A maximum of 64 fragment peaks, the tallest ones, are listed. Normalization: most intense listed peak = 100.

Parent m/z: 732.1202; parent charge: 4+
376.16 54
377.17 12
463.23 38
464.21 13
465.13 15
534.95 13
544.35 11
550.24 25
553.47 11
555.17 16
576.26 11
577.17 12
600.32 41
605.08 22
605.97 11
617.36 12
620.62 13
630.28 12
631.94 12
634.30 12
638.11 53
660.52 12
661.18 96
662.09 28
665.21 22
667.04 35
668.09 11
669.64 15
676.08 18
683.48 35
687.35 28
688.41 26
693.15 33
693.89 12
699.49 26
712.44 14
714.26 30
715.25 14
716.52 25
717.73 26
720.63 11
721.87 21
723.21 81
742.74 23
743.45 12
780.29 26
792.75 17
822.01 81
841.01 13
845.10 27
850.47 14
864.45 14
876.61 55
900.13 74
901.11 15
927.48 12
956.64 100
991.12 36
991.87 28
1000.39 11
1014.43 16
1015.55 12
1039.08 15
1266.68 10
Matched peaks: 376.16 -> y1 +K(tmt) | 463.23 -> y2 +S | 550.24 -> y3 +S | 665.21 -> y4 +D | 780.29 -> y5 +D | 927.48 -> y6 +F | 1014.43 -> y7 +S | 661.18 -> b9^2 | 742.74 -> b10^2 +Y | 864.45 -> b12^2 +QD | 900.13 -> b13^2 +A | 956.64 -> b14^2 +I | 1000.39 -> b15^2 +S | 693.89 -> b10-98^2 | 991.12 -> b15-18^2 | 1266.68 -> b20-18^2 | 377.17 -> y1 iso1 | 464.21 -> y2 iso1 | 1015.55 -> y7 iso1
Call: (tmt)-SQRDS(ph)LIVIYQDAISFDDSSK(tmt)
Confidence: fairly high
Other contenders: (tmt)-S(ph)QRDSLIVIYQDAISFDDSSK(tmt) (very low)
The doubt is over which residue is modified.
Formula: C119[13C]8H204N29[15N]2O45P
Monoisotopic mass: 2924.4574 Da
Bond coverage: 11 of 20
Protein: Stonin-2 (STON2, Q8WXE9)
Protein positions: 354-374
Precursor neutral mass: 2924.452 Da

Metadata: Taxon: Homo sapiens. Recorded for this sample: material: liver biopsy; clinical group: chronic hepatitis C virus infection; treatment: before and after direct-acting antiviral therapy mixed in TMT plex. Data were collected on Orbitrap Fusion. Fragment m/z values are accurate only to about 0.5.